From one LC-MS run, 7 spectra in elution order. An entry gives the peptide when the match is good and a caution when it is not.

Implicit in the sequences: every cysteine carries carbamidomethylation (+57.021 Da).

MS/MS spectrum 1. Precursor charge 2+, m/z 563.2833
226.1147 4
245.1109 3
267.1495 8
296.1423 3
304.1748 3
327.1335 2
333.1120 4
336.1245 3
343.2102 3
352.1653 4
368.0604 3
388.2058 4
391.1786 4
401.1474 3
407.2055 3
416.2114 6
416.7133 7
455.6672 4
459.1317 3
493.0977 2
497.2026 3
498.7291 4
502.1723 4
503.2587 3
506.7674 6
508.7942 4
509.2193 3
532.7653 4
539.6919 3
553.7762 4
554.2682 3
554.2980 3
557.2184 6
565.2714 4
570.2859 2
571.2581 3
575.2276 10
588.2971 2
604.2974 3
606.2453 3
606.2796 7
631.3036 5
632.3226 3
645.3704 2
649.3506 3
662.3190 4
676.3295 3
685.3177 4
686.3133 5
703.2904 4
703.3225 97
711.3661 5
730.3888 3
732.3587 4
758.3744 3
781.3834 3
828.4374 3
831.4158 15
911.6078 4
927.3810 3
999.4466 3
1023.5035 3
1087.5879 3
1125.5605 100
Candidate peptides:
1. FFKPGASEDK (90%)
Mods: none; Calculated mass: 1124.5502 Da; Precursor error: +1.6 ppm; Bonds covered: 3 of 9; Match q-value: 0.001
Peak annotations:
226.1147 4 ?
245.1109 3 y_2-NH3
267.1495 8 a_2
296.1423 3 ?
304.1748 3 ?
327.1335 2 ?
333.1120 4 ?
336.1245 3 ?
343.2102 3 ?
352.1653 4 y_7++
368.0604 3 ?
388.2058 4 ?
391.1786 4 y_3
401.1474 3 ?
407.2055 3 y_8-H2O++
416.2114 6 y_8++
416.7133 7 y_8++ 13C
455.6672 4 ?
459.1317 3 ?
493.0977 2 ?
497.2026 3 ?
498.7291 4 ?
502.1723 4 ?
503.2587 3 b_4-NH3
506.7674 6 ?
508.7942 4 ?
509.2193 3 ?
532.7653 4 ?
539.6919 3 ?
553.7762 4 ?
554.2682 3 parent-H2O++
554.2980 3 ?
557.2184 6 int(PGASED)
565.2714 4 ?
570.2859 2 ?
571.2581 3 ?
575.2276 10 ?
588.2971 2 ?
604.2974 3 ?
606.2453 3 ?
606.2796 7 ?
631.3036 5 ?
632.3226 3 ?
645.3704 2 ?
649.3506 3 ?
662.3190 4 ?
676.3295 3 ?
685.3177 4 y_7-H2O
686.3133 5 ?
703.2904 4 ?
703.3225 97 y_7
711.3661 5 ?
730.3888 3 ?
732.3587 4 ?
758.3744 3 ?
781.3834 3 ?
828.4374 3 ?
831.4158 15 y_8
911.6078 4 ?
927.3810 3 ?
999.4466 3 ?
1023.5035 3 ?
1087.5879 3 ?
1125.5605 100 ?

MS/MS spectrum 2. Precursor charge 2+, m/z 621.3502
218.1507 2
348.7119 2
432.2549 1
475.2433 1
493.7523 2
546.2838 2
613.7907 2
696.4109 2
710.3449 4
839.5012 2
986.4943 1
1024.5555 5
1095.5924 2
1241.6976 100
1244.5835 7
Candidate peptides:
1. RVAGQLAAAADAK (90%)
Mods: none; Calculated mass: 1240.6888 Da; Precursor error: -2.4 ppm; Bonds covered: 3 of 12; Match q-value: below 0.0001
Peak annotations:
218.1507 2 y_2
348.7119 2 b_7++
432.2549 1 ?
475.2433 1 ?
493.7523 2 ?
546.2838 2 y_6
613.7907 2 ?
696.4109 2 b_7
710.3449 4 ?
839.5012 2 ?
986.4943 1 ?
1024.5555 5 b_11
1095.5924 2 b_12
1241.6976 100 parent
1244.5835 7 ?

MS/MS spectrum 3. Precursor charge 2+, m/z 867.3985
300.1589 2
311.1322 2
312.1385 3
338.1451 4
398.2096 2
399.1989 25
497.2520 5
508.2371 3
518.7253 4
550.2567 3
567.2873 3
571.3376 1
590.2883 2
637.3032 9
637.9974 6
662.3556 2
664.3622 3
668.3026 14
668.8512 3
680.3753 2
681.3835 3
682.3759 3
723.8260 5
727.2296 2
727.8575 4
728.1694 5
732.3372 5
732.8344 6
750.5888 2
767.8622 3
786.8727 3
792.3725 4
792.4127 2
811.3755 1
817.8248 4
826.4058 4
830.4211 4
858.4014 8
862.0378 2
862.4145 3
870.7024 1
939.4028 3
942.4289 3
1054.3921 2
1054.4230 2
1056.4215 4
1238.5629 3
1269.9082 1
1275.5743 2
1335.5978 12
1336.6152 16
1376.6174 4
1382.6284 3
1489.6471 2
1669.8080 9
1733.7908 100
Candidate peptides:
1. AGAAQPAIDM[Oxidation]GVEM[Oxidation]NAR (99%)
Mods: oxidation on M10 and oxidation on M14; Calculated mass: 1732.7873 Da; Precursor error: -2.8 ppm; Bonds covered: 8 of 16; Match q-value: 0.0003
Peak annotations:
300.1589 2 ?
311.1322 2 ?
312.1385 3 ?
338.1451 4 ?
398.2096 2 ?
399.1989 25 b_5
497.2520 5 ?
508.2371 3 ?
518.7253 4 ?
550.2567 3 b_7-NH3
567.2873 3 b_7
571.3376 1 ?
590.2883 2 ?
637.3032 9 ?
637.9974 6 ?
662.3556 2 b_8-H2O
664.3622 3 ?
668.3026 14 y_12++
668.8512 3 ?
680.3753 2 b_8
681.3835 3 ?
682.3759 3 ?
723.8260 5 y_13-NH3++
727.2296 2 ?
727.8575 4 ?
728.1694 5 ?
732.3372 5 y_13++
732.8344 6 y_13++ 13C
750.5888 2 ?
767.8622 3 y_14++
786.8727 3 ?
792.3725 4 y_7
792.4127 2 ?
811.3755 1 ?
817.8248 4 ?
826.4058 4 ?
830.4211 4 ?
858.4014 8 parent-H2O++
862.0378 2 ?
862.4145 3 ?
870.7024 1 ?
939.4028 3 y_8
942.4289 3 b_10
1054.3921 2 ?
1054.4230 2 y_9
1056.4215 4 ?
1238.5629 3 y_11
1269.9082 1 ?
1275.5743 2 ?
1335.5978 12 y_12
1336.6152 16 ?
1376.6174 4 ?
1382.6284 3 ?
1489.6471 2 ?
1669.8080 9 ?
1733.7908 100 parent

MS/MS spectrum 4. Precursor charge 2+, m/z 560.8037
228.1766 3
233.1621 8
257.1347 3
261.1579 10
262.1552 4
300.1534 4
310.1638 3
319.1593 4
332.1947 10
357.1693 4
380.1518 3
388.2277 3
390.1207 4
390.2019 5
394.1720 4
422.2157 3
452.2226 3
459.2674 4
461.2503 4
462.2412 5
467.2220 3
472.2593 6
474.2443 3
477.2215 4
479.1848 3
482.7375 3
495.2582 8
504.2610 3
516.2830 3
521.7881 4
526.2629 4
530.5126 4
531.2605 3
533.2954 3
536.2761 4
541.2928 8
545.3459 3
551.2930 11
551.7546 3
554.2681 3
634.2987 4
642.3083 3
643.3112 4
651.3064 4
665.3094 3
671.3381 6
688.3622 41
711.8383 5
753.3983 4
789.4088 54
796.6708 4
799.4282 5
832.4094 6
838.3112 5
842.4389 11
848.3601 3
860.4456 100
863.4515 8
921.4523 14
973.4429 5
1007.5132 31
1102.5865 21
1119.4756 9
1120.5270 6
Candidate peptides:
1. IFATQVAADGK (99%)
Mods: none; Calculated mass: 1119.5924 Da; Precursor error: +0.4 ppm; Bonds covered: 6 of 10; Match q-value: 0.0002
Peak annotations:
228.1766 3 ?
233.1621 8 a_2
257.1347 3 ?
261.1579 10 b_2
262.1552 4 ?
300.1534 4 ?
310.1638 3 ?
319.1593 4 y_3
332.1947 10 b_3
357.1693 4 ?
380.1518 3 ?
388.2277 3 ?
390.1207 4 ?
390.2019 5 y_4
394.1720 4 ?
422.2157 3 y_9-NH3++
452.2226 3 ?
459.2674 4 ?
461.2503 4 ?
462.2412 5 ?
467.2220 3 ?
472.2593 6 ?
474.2443 3 ?
477.2215 4 ?
479.1848 3 ?
482.7375 3 ?
495.2582 8 y_10-H2O++
504.2610 3 y_10++
516.2830 3 ?
521.7881 4 ?
526.2629 4 ?
530.5126 4 ?
531.2605 3 ?
533.2954 3 ?
536.2761 4 ?
541.2928 8 ?
545.3459 3 ?
551.2930 11 ?
551.7546 3 ?
554.2681 3 ?
634.2987 4 ?
642.3083 3 ?
643.3112 4 ?
651.3064 4 ?
665.3094 3 ?
671.3381 6 y_7-NH3
688.3622 41 y_7
711.8383 5 ?
753.3983 4 ?
789.4088 54 y_8
796.6708 4 ?
799.4282 5 ?
832.4094 6 ?
838.3112 5 ?
842.4389 11 y_9-H2O
848.3601 3 ?
860.4456 100 y_9
863.4515 8 ?
921.4523 14 ?
973.4429 5 ?
1007.5132 31 y_10
1102.5865 21 ?
1119.4756 9 ?
1120.5270 6 ?

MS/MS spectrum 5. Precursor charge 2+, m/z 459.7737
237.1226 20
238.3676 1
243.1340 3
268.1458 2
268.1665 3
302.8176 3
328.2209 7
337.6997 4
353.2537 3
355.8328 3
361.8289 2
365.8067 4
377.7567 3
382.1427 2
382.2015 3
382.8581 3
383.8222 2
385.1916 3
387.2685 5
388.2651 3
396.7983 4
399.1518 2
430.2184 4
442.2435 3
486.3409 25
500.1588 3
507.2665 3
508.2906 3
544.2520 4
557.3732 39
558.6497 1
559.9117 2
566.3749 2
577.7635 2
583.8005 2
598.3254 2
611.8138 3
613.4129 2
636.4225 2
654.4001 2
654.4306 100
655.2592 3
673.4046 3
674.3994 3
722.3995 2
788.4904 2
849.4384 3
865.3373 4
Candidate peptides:
1. TYPAVLVR (99%)
Mods: none; Calculated mass: 917.5335 Da; Precursor error: -0.7 ppm; Bonds covered: 4 of 7; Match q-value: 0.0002
Peak annotations:
237.1226 20 a_2
238.3676 1 ?
243.1340 3 ?
268.1458 2 ?
268.1665 3 int(PAV)
302.8176 3 ?
328.2209 7 ?
337.6997 4 ?
353.2537 3 ?
355.8328 3 ?
361.8289 2 ?
365.8067 4 ?
377.7567 3 ?
382.1427 2 ?
382.2015 3 ?
382.8581 3 ?
383.8222 2 ?
385.1916 3 ?
387.2685 5 y_3
388.2651 3 ?
396.7983 4 ?
399.1518 2 ?
430.2184 4 ?
442.2435 3 ?
486.3409 25 y_4
500.1588 3 ?
507.2665 3 ?
508.2906 3 ?
544.2520 4 ?
557.3732 39 y_5
558.6497 1 ?
559.9117 2 ?
566.3749 2 ?
577.7635 2 ?
583.8005 2 ?
598.3254 2 ?
611.8138 3 ?
613.4129 2 ?
636.4225 2 ?
654.4001 2 ?
654.4306 100 y_6
655.2592 3 ?
673.4046 3 ?
674.3994 3 ?
722.3995 2 ?
788.4904 2 ?
849.4384 3 ?
865.3373 4 ?

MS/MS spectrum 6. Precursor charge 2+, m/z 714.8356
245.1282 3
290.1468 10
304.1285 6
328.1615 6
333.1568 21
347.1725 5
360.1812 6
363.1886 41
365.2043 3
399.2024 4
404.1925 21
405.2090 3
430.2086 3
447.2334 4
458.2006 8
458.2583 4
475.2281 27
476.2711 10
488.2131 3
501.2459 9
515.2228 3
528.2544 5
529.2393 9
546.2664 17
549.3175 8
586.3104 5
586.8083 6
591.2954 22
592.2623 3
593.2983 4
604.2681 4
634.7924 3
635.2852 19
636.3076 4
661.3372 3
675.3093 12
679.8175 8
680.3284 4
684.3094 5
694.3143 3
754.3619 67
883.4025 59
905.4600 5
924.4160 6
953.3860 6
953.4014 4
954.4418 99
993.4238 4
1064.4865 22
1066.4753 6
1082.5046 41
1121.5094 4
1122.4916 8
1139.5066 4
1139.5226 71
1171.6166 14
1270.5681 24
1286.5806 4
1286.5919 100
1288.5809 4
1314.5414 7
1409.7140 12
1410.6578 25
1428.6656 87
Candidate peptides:
1. AAFGQAEYDITDK (99%)
Mods: none; Calculated mass: 1427.6569 Da; Precursor error: -0.2 ppm; Bonds covered: 9 of 12; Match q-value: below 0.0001
Peak annotations:
245.1282 3 ?
290.1468 10 b_3
304.1285 6 ?
328.1615 6 ?
333.1568 21 int(FGQ)
347.1725 5 b_4
360.1812 6 ?
363.1886 41 y_3
365.2043 3 ?
399.2024 4 ?
404.1925 21 int(AFGQ)
405.2090 3 ?
430.2086 3 ?
447.2334 4 a_5
458.2006 8 b_5-NH3
458.2583 4 y_4-H2O
475.2281 27 b_5
476.2711 10 y_4
488.2131 3 ?
501.2459 9 ?
515.2228 3 ?
528.2544 5 b_6-H2O
529.2393 9 b_6-NH3
546.2664 17 b_6
549.3175 8 ?
586.3104 5 ?
586.8083 6 ?
591.2954 22 y_5
592.2623 3 ?
593.2983 4 ?
604.2681 4 ?
634.7924 3 y_11-H2O++
635.2852 19 y_11-NH3++
636.3076 4 ?
661.3372 3 ?
675.3093 12 b_7
679.8175 8 ?
680.3284 4 ?
684.3094 5 ?
694.3143 3 ?
754.3619 67 y_6
883.4025 59 y_7
905.4600 5 ?
924.4160 6 ?
953.3860 6 ?
953.4014 4 b_9
954.4418 99 y_8
993.4238 4 ?
1064.4865 22 y_9-H2O
1066.4753 6 b_10
1082.5046 41 y_9
1121.5094 4 y_10-H2O
1122.4916 8 y_10-NH3
1139.5066 4 ?
1139.5226 71 y_10
1171.6166 14 ?
1270.5681 24 ?
1286.5806 4 ?
1286.5919 100 y_11
1288.5809 4 ?
1314.5414 7 ?
1409.7140 12 ?
1410.6578 25 ?
1428.6656 87 parent

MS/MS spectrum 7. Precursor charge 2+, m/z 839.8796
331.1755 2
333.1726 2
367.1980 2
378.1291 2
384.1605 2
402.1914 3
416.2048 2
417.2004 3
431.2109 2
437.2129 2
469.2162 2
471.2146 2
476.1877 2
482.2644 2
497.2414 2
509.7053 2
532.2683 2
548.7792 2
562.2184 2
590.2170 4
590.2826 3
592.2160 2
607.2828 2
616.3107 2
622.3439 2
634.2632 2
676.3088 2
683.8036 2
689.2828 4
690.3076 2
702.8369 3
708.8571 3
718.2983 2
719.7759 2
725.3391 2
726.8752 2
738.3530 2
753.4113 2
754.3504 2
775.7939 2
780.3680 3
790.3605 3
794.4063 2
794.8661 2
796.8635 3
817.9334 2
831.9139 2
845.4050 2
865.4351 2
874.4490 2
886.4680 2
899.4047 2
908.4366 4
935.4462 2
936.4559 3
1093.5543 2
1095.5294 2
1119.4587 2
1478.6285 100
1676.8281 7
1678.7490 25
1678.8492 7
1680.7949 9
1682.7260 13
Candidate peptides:
1. SLPDFDDVEAEDQAK (75%)
Peak annotations:
331.1755 2 ?
333.1726 2 ?
367.1980 2 ?
378.1291 2 int(DFD)
384.1605 2 ?
402.1914 3 ?
416.2048 2 ?
417.2004 3 ?
431.2109 2 ?
437.2129 2 ?
469.2162 2 ?
471.2146 2 ?
476.1877 2 ?
482.2644 2 ?
497.2414 2 ?
509.7053 2 ?
532.2683 2 ?
548.7792 2 ?
562.2184 2 ?
590.2170 4 ?
590.2826 3 y_5
592.2160 2 ?
607.2828 2 ?
616.3107 2 ?
622.3439 2 ?
634.2632 2 ?
676.3088 2 ?
683.8036 2 ?
689.2828 4 int(PDFDDV)
690.3076 2 ?
702.8369 3 ?
708.8571 3 ?
718.2983 2 ?
719.7759 2 ?
725.3391 2 ?
726.8752 2 ?
738.3530 2 ?
753.4113 2 ?
754.3504 2 ?
775.7939 2 ?
780.3680 3 ?
790.3605 3 y_7
794.4063 2 ?
794.8661 2 ?
796.8635 3 ?
817.9334 2 ?
831.9139 2 ?
845.4050 2 ?
865.4351 2 ?
874.4490 2 ?
886.4680 2 ?
899.4047 2 ?
908.4366 4 ?
935.4462 2 ?
936.4559 3 ?
1093.5543 2 ?
1095.5294 2 ?
1119.4587 2 y_10
1478.6285 100 y_13
1676.8281 7 ?
1678.7490 25 parent
1678.8492 7 ?
1680.7949 9 ?
1682.7260 13 ?

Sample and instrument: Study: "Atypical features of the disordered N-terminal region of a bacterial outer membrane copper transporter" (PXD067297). The origin of the sample is Caulobacter vibrioides NA1000. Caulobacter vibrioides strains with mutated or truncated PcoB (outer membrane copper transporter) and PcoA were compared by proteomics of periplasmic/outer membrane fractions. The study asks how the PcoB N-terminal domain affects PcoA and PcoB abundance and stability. Experimental condition: strain: NA1000; medium: PYE. Proteins were subjected to digestion with trypsin. The peptides were measured on timsTOF Pro.